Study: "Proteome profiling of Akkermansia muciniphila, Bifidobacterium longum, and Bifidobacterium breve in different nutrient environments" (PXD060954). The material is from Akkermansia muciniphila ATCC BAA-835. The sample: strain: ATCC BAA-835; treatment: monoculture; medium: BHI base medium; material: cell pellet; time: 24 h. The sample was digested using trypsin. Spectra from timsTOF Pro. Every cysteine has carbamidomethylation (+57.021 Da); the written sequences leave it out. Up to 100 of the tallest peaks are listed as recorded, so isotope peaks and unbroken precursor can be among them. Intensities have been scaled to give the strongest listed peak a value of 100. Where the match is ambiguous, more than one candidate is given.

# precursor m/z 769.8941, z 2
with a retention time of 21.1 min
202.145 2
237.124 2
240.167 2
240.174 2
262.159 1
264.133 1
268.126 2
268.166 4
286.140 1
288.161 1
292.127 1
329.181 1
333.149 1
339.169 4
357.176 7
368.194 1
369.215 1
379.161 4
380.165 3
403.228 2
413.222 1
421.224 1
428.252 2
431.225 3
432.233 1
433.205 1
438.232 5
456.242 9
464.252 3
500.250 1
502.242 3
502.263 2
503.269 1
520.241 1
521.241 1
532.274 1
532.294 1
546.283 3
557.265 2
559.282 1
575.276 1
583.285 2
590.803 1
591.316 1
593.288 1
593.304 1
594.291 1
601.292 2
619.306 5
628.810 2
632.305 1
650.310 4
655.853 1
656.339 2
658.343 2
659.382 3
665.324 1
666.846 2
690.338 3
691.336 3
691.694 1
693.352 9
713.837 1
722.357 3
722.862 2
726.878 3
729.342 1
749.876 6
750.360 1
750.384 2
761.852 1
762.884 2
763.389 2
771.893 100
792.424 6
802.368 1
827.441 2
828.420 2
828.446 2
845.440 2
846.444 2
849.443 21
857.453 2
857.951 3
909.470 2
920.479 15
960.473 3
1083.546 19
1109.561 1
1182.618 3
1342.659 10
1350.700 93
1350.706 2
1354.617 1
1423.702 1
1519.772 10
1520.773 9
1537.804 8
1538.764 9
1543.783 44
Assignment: STPAVYAGVFEEIR, secure, 99%
Monoisotopic mass: 1537.7777 Da
Share of listed intensity explained: 26%
Source protein: UvrABC system protein A (Amuc_2176, B2UPV5)
Annotation:
849.44	y7
1083.55	y9
920.48	y8
693.35	y5
456.24	b5
357.18	b4
792.42	y6
438.23	b5-H2O
619.31	b6
339.17	b4-H2O
268.17	internal-PAV
1182.62	y10
690.34	b7
431.23	internal-PAVY
546.28	y4
601.29	b6-H2O
666.85	y12-H2O²⁺
828.42	b9-H2O
583.29	y10-NH3²⁺
428.25	a5
502.26	internal-PAVYA
1350.71	y12
268.13	b3-H2O
286.14	b3
591.32	a6
369.22	internal-TPAV
729.34	b8-H2O
559.28	internal-PAVYAG
292.13	internal-YAG
329.18	a4
433.21	internal-GVFE
Apparently also in the isolation window: TYNITGVPAMVVVDADGKELGR/3 at m/z 769.07, with b3 379.16, b5 593.29, b6 650.31, y6 659.38, y8 845.44, y9 960.47